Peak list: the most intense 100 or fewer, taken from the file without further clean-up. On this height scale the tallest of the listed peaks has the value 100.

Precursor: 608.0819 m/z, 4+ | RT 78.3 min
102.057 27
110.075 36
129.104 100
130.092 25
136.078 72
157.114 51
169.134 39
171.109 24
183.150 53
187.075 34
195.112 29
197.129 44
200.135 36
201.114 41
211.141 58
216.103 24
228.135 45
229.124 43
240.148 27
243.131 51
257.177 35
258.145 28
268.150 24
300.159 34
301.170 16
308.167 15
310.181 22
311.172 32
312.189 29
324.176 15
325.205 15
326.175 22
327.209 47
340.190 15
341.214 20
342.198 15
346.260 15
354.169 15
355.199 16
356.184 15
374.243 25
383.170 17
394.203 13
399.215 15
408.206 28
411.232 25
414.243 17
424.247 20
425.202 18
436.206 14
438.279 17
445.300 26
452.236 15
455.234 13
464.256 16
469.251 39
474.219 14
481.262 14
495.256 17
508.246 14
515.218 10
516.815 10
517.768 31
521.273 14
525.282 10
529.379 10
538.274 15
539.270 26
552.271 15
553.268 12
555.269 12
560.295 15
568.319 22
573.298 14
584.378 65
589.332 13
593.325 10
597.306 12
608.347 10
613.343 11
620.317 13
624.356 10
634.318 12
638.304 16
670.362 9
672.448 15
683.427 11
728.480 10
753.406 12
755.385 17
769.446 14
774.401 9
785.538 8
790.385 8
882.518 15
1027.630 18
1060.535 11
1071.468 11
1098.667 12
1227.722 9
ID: TGPVNTYGLGEIEAGANLLNVAKK
Posterior probability: 90%
Other possibilities: none found
Modified residues: none
Elemental formula: C107H177N29O35
Mass error: +0.9 ppm
Explained intensity: 20%
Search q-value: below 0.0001
Taxon: Corynebacterium glutamicum
Neutral mass: 2428.298 Da
Peak labels:
- 672.448: y6
- 785.538: y7
- 1027.630: y10
- 1098.667: y11
- 1227.722: y12
- 355.199: b4
- 469.251: b5
- 790.385: b8
- 129.104: y1-H2O
- 552.271: b6-H2O
- 553.268: b6-NH3
- 228.135: a3
- 327.209: a4
- 102.057: imm(E)
- 136.078: imm(Y)

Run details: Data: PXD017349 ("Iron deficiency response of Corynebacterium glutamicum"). The specimen is from Corynebacterium glutamicum ATCC 13032. Cells disrupted by bead beating; soluble proteins digested in solution with trypsin; ultrafiltered through a 10 kDa filter; nanoLC-MS/MS shotgun (DDA) and SWATH-MS on a TripleTOF 6600. The sample: strain: ATCC 13032; genotype: wild type; material: cells; medium: glucose minimal medium; time: late exponential phase; treatment: regular iron; dose: 36 µM iron. Proteolysis: trypsin. These spectra were measured on TripleTOF 6600.